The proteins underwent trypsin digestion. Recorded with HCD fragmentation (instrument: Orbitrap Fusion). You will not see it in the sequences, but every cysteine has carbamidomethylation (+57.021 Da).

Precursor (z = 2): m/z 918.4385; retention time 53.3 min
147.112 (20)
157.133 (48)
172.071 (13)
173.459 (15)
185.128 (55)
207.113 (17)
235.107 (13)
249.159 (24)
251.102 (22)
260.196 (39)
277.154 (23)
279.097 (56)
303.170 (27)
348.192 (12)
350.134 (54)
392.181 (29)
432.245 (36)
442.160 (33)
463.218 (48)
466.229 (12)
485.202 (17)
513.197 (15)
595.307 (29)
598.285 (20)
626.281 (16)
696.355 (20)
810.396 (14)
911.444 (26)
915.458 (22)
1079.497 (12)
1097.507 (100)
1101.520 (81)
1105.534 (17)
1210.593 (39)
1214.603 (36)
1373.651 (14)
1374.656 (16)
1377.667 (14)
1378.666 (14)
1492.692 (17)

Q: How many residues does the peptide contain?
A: Length: 16 residues.

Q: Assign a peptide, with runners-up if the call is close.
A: IAYDYLGETNTYGDLK [99%]

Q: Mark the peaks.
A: [(1097.507, "y(10)+"), (279.097, "int(YD)"), (185.128, "b(2)+"), (350.134, "int(AYD)"), (463.218, "b(4)+"), (157.133, "a(2)+"), (1210.593, "y(11)+"), (260.196, "y(2)+"), (432.245, "y(4)+"), (442.160, "int(YDY)"), (595.307, "y(5)+"), (392.181, "int(DYL)"), (911.444, "y(8)+"), (249.159, "int(YL-CO)"), (277.154, "int(YL)"), (251.102, "int(YD-CO)"), (696.355, "y(6)+"), (598.285, "a(5)+"), (147.112, "y(1)+"), (207.113, "int(AY-CO)"), (626.281, "b(5)+"), (1374.656, "y(12)+ iso1"), (513.197, "int(AYDY)"), (1373.651, "y(12)+"), (810.396, "y(7)+"), (235.107, "int(AY)"), (1079.497, "y(10)-H2O+"), (348.192, "b(3)+")]